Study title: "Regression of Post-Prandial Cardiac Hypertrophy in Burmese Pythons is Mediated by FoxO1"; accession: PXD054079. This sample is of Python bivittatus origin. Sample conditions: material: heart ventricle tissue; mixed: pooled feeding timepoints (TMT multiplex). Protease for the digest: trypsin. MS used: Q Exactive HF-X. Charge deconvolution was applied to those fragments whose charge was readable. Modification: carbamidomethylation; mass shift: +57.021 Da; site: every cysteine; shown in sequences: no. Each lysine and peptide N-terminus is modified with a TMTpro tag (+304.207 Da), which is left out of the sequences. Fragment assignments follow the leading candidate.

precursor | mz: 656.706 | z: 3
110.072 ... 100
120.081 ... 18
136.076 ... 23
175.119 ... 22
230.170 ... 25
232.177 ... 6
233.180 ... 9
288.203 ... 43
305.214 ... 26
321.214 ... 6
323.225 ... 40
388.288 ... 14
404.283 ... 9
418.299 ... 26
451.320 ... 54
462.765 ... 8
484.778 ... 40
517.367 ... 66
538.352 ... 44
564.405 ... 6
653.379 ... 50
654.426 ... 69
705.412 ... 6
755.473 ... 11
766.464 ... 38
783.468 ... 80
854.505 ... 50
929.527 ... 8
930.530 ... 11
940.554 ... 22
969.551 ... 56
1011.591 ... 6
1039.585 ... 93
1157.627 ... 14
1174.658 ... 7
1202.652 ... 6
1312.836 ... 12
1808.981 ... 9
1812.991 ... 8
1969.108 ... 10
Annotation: 110.072: immonium H | 136.076: immonium Y | 305.214: cleaved tag | 418.299: b1 | 451.320: y1 | 484.778: b6^2 | 517.367: b2 | 538.352: y2 | 653.379: y3 | 654.426: b3 | 755.473: a4 | 766.464: y4 | 783.468: b4 | 854.505: b5 | 929.527: y5 | 1011.591: a7 | 1039.585: b7 | 1174.658: a8 | 1202.652: b8
Call: LVHEANAYLN(deam)SK [confident, 99%]
Calculated monoisotopic mass: 1967.0973 Da | Bond coverage: 11 of 11 | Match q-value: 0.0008 | Protein's organism: Python bivittatus | Measured neutral mass: 1967.096 Da | Stretches of unproven order: none